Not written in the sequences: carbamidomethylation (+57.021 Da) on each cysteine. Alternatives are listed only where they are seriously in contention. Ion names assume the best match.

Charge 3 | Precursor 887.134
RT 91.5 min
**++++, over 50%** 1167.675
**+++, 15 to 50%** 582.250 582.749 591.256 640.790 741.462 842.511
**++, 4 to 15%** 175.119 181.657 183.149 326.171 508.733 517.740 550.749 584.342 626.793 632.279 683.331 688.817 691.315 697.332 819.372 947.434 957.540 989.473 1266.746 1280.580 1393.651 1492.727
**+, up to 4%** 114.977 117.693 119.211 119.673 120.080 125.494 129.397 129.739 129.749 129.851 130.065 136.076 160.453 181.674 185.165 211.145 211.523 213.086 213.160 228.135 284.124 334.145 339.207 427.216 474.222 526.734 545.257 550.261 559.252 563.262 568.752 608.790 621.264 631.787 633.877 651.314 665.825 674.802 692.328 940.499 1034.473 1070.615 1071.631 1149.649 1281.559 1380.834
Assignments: 175.119 y1+; 183.149 internal PI-CO; 185.165 internal VL-CO; 211.145 internal PI; 213.086 b2+; 213.160 internal VL; 284.124 b3+; 326.171 internal PID; 334.145 internal SM[Oxidation]V; 427.216 internal PIDT; 474.222 b9++; 508.733 b10-H2O++; 517.740 b10++; 563.262 b6+; 582.250 b11-H2O++; 582.749 b11-NH3++; 584.342 y11++; 591.256 b11++; 631.787 b12-H2O++; 632.279 b12-NH3++; 633.877 y12++; 640.790 b12++; 688.817 b13-NH3++; 691.315 b7+; 697.332 b13++; 741.462 y7+; 819.372 b8+; 842.511 y8+; 947.434 b9+; 957.540 y9+; 1034.473 b10+; 1070.615 y10+; 1167.675 y11+; 1266.746 y12+; 1280.580 b12+; 1393.651 b13+; 1492.727 b14+
Best candidate: PDAAAHQQQSM[Oxidation]VLVPIDTPGVTIVR - 0.99
Molecular formula: C115H191N33O37S
Monoisotopic mass: 2658.3799 Da
Explained intensity: 79%
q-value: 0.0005
From protein: Probable acyl-CoA dehydrogenase FadE2 (fadE2, P96831)
Position in protein: 187-211
Protein's organism: Mycobacterium tuberculosis
Observed mass: 2658.380 Da
Cleavage: one end was not made by the enzyme
Order taken from the database: P1-D2, A4-H6, P19-V24

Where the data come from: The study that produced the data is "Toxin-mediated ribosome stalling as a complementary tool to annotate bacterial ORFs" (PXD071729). Taxon: Mycobacterium tuberculosis H37Rv. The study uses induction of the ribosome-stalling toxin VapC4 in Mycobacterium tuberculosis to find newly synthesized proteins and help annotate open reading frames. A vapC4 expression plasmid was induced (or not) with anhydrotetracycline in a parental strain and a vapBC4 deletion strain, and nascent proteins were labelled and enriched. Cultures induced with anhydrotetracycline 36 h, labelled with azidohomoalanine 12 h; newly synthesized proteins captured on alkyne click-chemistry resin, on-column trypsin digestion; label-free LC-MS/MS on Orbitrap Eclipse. Digested with trypsin. Which instrument? Orbitrap Eclipse.